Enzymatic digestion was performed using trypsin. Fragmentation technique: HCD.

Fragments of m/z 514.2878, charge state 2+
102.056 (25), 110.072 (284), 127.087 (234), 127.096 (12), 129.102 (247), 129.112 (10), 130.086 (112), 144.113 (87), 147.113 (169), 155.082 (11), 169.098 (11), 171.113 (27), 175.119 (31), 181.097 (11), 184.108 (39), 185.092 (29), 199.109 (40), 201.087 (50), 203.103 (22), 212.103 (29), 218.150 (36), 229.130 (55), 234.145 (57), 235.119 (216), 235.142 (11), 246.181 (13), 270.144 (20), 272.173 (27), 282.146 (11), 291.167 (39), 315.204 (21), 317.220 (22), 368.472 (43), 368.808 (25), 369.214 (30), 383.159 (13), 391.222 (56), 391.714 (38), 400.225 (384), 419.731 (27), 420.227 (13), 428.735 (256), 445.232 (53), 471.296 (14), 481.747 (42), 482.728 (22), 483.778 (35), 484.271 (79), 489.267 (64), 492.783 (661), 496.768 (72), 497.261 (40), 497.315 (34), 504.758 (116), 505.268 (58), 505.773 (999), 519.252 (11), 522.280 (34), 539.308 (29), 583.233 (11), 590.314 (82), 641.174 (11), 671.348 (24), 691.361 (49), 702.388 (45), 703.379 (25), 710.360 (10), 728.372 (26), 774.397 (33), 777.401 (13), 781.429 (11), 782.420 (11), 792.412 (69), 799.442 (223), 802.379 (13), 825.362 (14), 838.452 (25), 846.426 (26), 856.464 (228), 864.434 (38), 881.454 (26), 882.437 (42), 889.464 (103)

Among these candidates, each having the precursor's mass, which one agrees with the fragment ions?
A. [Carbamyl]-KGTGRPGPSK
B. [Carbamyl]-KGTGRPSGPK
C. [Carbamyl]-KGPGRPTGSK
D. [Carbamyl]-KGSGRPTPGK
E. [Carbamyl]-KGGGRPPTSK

It's C: [Carbamyl]-KGPGRPTGSK.

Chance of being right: 99%
Annotation: y_1 147.113 | y_2 234.145 | y_3 291.167 | y_5 489.267 | y_7 702.388 | y_8 799.442 | y_8(2+) 400.225 | y_9 856.464 | y_9(2+) 428.735 | b_2 229.130 | b_5 539.308 | b_9 881.454 | y_1-H2O 129.102 | y_1-NH3 130.086 | y_8-H2O 781.429 | y_8-NH3 782.420 | y_8-H2O(2+) 391.222 | y_8-NH3(2+) 391.714 | y_9-H2O 838.452 | y_9-H2O(2+) 419.731 | y_9-NH3(2+) 420.227 | b_2-NH3 212.103 | b_5-NH3 522.280 | b_8-NH3 777.401 | b_9-NH3 864.434 | a_1 144.113 | precursor-NH3(2+) 505.773 | int(GP-CO) 127.087 | int(GP) 155.082 | int(PT-CO) 171.113 | int(PT-H2O) 181.097 | int(PT) 199.109